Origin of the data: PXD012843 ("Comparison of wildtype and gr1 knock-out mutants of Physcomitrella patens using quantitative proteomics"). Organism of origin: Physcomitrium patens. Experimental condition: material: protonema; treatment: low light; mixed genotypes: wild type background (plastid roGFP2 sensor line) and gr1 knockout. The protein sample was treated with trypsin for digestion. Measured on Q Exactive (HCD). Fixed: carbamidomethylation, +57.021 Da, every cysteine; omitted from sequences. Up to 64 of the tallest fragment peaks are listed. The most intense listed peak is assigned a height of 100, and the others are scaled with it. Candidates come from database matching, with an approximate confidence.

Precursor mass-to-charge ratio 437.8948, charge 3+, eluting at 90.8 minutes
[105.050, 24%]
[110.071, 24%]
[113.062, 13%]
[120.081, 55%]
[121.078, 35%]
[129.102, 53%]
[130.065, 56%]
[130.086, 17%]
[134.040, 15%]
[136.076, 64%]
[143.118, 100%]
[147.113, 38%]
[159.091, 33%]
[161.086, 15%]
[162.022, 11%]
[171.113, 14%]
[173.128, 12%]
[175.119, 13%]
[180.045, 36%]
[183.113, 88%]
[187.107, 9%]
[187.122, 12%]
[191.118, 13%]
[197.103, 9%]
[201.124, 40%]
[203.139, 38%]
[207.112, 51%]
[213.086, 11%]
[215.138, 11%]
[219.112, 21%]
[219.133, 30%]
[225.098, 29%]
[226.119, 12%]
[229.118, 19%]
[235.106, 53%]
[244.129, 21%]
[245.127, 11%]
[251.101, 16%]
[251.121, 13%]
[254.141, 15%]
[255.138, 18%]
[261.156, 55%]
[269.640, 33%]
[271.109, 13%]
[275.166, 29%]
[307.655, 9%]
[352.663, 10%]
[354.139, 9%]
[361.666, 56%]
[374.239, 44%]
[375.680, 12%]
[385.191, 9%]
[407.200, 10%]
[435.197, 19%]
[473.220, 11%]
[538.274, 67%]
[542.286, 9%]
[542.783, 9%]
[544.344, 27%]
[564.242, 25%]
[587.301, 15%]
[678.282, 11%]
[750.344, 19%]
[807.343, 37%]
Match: EVSHEWGLINK, almost certain
PTMs: none; Chemical formula: C59H90N16O18; Monoisotopic mass: 1310.6619 Da; Precursor mass error: +0.5 ppm; Intensity explained: 28%; Cleavages seen: 5 of 10; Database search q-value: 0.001; Organism: Physcomitrium patens; Measured neutral mass: 1310.663 Da
Fragment annotation:
  110.071 Imm-H
  129.102 y1-H2O+
  130.086 y1-NH3+
  147.113 y1+
  159.091 Imm-W
  201.124 a2+
  229.118 b2+
  244.129 y2-NH3+
  261.156 y2+
  354.139 int(SHE)
  374.239 y3+
  435.197 b4-H2O+
  542.286 y9++
  542.783 y9++ M+1
  544.344 y5+
  564.242 b5-H2O+
  807.343 b7-H2O+